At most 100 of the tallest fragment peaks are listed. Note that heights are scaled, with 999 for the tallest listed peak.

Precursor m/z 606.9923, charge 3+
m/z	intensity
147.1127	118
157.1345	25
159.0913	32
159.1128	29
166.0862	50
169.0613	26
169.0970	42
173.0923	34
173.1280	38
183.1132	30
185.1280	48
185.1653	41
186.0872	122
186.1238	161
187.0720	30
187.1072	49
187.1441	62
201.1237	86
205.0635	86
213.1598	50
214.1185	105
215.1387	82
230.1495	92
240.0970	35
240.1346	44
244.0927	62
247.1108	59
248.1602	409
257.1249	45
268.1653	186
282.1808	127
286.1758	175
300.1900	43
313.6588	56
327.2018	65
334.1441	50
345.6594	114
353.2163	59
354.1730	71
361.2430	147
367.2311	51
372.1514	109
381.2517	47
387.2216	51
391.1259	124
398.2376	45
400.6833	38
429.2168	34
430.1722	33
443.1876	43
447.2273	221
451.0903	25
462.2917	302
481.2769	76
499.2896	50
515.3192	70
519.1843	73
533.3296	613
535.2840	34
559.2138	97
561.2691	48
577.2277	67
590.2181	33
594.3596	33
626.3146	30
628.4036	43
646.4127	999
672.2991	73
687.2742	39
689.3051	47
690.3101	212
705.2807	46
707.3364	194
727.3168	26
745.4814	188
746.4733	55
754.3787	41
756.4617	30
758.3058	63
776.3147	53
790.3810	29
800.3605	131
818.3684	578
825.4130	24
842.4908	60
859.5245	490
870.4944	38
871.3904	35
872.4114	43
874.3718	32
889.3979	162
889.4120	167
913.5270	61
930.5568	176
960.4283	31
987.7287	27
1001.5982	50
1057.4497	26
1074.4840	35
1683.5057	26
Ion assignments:
m/z 147.1127: y1 +K
m/z 248.1602: y2 +T
m/z 361.2430: y3 +I
m/z 462.2917: y4 +T
m/z 533.3296: y5 +A
m/z 646.4127: y6 +L
m/z 745.4814: y7 +V
m/z 859.5245: y8 +N
m/z 930.5568: y9 +A
m/z 1001.5982: y10 +A
m/z 201.1237: b2 +IS
m/z 300.1900: b3 +V
m/z 447.2273: b4 +M[Oxidation]
m/z 561.2691: b6 +GG
m/z 690.3101: b7 +E
m/z 818.3684: b8 +Q
m/z 889.4120: b9 +A
m/z 1074.4840: b11 +AN
m/z 230.1495: y2-H2O
m/z 515.3192: y5-H2O
m/z 628.4036: y6-H2O
m/z 842.4908: y8-NH3
m/z 913.5270: y9-NH3
m/z 183.1132: b2-H2O
m/z 282.1808: b3-H2O
m/z 429.2168: b4-H2O
m/z 626.3146: b7-CH4SO
m/z 672.2991: b7-H2O
m/z 800.3605: b8-H2O
m/z 825.4130: b9-CH4SO
m/z 871.3904: b9-H2O
m/z 1057.4497: b11-NH3
m/z 173.1280: a2
m/z 790.3810: a8
m/z 157.1345: int(LA-CO)
m/z 159.1128: int(SV-CO)
m/z 169.0613: int(GE-H2O)
m/z 169.0970: int(SV-H2O)
m/z 173.0923: int(AT)
m/z 185.1280: int(LA)
m/z 185.1653: int(VL-CO)
m/z 186.0872: int(AN)
m/z 186.1238: int(NV-CO)
m/z 187.0720: int(GE)
m/z 187.1072: int(SV)
m/z 187.1441: int(TI-CO)
m/z 205.0635: int(M[Oxidation]G)
m/z 213.1598: int(VL)
m/z 214.1185: int(NV)
m/z 215.1387: int(TI)
m/z 244.0927: int(GGE)
m/z 247.1108: int(VM[Oxidation])
m/z 257.1249: int(AAN)
m/z 268.1653: int(LAT-H2O)
m/z 286.1758: int(LAT)
m/z 327.2018: int(NVL)
m/z 334.1441: int(SVM[Oxidation])
m/z 372.1514: int(GGEQ)
m/z 387.2216: int(ATIT)
m/z 391.1259: int(M[Oxidation]GGE)
m/z 398.2376: int(ANVL)
Best candidate: ISVM[Oxidation]GGEQAANVLATITK
Chance of being right: 0.99
Precursor error: -0.3 ppm
Explained intensity: 79%
Bonds covered: 15 of 17
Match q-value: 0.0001
Protein: Methylcrotonoyl-CoA carboxylase beta chain, mitochondrial (MCCC2, Q9HCC0)

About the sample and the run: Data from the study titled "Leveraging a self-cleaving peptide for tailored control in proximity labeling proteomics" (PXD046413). Organism(s): Homo sapiens. The sample: material: cells; extract: streptavidin pull-down of biotinylated proteins. Proteins were subjected to digestion with trypsin. Measured on Q Exactive HF. Multiply charged fragments may be listed at their singly charged m/z, since the data were charge-deconvoluted.